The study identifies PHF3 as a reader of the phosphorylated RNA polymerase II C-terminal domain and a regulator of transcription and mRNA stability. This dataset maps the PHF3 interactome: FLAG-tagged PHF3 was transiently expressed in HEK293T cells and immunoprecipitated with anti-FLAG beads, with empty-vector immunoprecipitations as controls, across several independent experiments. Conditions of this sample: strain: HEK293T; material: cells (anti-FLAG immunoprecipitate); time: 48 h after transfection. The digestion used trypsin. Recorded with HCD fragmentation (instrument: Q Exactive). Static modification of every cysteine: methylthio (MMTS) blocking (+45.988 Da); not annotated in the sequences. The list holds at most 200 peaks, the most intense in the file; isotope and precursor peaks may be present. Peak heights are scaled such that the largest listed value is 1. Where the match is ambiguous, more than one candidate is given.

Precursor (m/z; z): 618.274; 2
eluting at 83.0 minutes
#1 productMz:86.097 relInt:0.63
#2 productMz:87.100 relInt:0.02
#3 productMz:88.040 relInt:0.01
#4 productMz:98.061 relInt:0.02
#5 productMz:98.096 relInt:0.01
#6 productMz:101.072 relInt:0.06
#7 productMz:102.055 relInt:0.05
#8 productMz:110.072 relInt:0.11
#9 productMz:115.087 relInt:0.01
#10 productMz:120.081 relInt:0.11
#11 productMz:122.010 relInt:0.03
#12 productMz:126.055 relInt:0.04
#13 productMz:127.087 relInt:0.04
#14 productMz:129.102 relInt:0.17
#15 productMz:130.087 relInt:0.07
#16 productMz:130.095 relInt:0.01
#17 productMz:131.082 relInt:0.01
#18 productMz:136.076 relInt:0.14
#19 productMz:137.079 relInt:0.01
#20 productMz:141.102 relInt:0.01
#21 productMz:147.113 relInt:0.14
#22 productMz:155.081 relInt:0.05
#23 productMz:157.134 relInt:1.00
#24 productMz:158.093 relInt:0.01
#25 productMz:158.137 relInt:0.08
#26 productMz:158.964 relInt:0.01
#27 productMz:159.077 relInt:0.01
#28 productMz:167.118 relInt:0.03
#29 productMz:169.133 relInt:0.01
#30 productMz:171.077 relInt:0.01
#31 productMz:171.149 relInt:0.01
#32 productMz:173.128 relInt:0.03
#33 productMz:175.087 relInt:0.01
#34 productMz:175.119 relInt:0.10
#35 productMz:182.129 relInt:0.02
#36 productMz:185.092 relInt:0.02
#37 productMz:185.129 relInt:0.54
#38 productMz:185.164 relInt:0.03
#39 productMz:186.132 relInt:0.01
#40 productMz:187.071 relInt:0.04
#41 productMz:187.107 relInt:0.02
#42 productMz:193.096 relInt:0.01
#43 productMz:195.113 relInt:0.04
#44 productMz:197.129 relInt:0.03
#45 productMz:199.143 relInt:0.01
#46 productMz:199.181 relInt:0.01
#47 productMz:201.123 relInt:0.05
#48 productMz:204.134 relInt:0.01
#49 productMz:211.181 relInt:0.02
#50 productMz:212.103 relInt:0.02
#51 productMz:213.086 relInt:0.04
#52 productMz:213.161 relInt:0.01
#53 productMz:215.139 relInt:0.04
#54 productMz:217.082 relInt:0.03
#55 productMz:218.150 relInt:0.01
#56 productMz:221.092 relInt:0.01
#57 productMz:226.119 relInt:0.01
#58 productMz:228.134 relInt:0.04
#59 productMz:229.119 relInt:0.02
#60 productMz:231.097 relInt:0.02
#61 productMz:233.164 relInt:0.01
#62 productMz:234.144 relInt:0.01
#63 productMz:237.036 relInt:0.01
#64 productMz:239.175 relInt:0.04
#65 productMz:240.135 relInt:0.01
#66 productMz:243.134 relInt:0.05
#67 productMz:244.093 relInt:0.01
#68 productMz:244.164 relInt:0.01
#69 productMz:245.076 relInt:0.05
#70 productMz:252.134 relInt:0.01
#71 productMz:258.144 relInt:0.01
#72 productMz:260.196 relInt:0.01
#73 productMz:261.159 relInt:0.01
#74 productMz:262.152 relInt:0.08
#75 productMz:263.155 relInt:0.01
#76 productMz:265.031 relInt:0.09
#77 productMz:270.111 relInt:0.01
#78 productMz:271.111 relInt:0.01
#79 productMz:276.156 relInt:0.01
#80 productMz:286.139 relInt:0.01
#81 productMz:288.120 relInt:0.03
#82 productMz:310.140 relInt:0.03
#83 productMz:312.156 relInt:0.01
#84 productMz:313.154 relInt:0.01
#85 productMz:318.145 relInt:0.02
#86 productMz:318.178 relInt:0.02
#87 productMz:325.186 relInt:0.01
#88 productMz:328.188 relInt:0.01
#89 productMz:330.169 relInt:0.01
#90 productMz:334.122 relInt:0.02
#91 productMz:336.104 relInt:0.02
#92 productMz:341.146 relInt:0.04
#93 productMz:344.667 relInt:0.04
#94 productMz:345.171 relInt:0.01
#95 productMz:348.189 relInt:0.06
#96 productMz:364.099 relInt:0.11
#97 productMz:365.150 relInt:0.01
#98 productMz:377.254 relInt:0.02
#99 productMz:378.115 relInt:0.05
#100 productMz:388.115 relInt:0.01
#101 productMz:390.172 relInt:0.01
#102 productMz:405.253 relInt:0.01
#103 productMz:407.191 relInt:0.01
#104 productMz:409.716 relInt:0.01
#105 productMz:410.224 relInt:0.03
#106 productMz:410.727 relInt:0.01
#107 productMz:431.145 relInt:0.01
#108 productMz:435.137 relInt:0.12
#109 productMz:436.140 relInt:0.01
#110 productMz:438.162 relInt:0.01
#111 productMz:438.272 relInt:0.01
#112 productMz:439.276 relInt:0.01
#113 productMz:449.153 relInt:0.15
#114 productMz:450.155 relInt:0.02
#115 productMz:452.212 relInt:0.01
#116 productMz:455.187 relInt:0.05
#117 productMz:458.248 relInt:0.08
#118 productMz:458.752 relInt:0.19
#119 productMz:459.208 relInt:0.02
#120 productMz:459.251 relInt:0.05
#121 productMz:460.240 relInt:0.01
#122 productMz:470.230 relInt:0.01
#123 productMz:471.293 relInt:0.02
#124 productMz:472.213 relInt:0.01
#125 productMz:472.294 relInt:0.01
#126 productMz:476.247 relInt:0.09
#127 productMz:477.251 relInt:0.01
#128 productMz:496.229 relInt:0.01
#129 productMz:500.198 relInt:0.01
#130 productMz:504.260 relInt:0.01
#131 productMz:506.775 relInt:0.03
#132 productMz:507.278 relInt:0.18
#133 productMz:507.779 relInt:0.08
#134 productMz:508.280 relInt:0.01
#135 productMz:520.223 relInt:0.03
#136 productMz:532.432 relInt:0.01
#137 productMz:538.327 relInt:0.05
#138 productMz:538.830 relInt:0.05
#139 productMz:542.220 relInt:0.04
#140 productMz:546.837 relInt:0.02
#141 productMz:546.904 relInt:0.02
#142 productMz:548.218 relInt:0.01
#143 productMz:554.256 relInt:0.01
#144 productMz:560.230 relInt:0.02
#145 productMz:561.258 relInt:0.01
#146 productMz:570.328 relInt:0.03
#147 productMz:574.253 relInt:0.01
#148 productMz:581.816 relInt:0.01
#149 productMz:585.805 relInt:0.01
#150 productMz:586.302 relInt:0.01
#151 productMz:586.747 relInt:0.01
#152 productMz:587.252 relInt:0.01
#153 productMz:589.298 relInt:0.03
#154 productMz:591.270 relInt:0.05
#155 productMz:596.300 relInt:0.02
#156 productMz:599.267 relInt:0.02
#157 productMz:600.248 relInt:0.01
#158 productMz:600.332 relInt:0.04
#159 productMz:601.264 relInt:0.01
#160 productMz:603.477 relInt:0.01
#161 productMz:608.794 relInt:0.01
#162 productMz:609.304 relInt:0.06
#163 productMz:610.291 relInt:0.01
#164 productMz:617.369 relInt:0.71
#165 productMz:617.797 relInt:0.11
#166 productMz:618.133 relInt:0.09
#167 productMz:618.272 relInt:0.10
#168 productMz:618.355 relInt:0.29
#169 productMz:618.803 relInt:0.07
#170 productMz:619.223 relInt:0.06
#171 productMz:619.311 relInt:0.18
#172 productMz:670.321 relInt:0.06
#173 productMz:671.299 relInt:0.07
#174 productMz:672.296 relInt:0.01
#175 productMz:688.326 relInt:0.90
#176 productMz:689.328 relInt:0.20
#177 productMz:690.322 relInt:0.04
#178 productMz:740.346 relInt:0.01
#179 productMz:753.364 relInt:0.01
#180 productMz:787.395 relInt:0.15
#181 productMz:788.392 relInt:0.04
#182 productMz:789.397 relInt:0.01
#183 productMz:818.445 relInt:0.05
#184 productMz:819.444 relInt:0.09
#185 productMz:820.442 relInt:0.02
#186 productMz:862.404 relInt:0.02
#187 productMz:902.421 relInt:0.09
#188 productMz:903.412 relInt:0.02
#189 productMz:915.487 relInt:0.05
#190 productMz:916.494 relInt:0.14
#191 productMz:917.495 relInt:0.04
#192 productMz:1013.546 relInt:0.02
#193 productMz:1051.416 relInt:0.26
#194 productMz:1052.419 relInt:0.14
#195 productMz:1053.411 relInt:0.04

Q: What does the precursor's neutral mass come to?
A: The neutral mass is 1234.533 Da, from (m/z − 1.00728) × 2.

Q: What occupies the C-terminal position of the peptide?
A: The residue is lysine (K).

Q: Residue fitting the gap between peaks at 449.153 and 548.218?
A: The peaks are 99.065 apart, matching valine (V) with residue mass 99.068.

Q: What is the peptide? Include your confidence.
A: AICDVPDQNSK
Confidence in the match: 99%
Next best: none close

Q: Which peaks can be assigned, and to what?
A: Imm-L/I = 86.10, Imm-L/I iso1 = 87.10, Imm-D = 88.04, Imm-Q = 101.07, y_1-H2O = 129.10, y_1-NH3 = 130.09, y_1 = 147.11, a_2 = 157.13, a_2 iso1 = 158.14, b_2-H2O = 167.12, int. VP-CO = 169.13, int. PD-CO = 185.09, b_2 = 185.13, b_2 iso1 = 186.13, int. VP = 197.13, int. PD = 213.09, y_2 = 234.14, int. CD-CO = 237.04, int. DQ = 244.09, int. CD = 265.03, int. DVP = 312.16, b_3 = 334.12, int. PDQ = 341.15, y_6^2+ = 344.67, y_6^2+ iso1 = 345.17, y_3 = 348.19, int. CDV = 364.10, int. ICD = 378.12, b_4-H2O = 431.15, b_4 = 449.15, b_4 iso1 = 450.16, int. PDQN = 455.19, y_4 = 476.25, y_4 iso1 = 477.25, a_5 = 520.22, int. PDQNS = 542.22, b_5 = 548.22, y_5-NH3 = 574.25, y_5 = 591.27, precursor^2+ = 618.27, y_6-H2O = 670.32, y_6-NH3 = 671.30, y_6 = 688.33, y_6 iso1 = 689.33, y_7 = 787.40, y_7 iso1 = 788.39, y_7 iso2 = 789.40, y_8 = 902.42, y_9 = 1051.42, y_9 iso1 = 1052.42

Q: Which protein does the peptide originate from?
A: PHD finger protein 3 (PHF3, Q92576), residues 439 to 449.

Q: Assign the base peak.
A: The peak at m/z 157.134 is assigned to a_2, which represents the first 2 residues (AI), charge 1+, minus CO.

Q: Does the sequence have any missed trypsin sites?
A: It has none.

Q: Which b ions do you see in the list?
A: b2, b3, b4 and b5.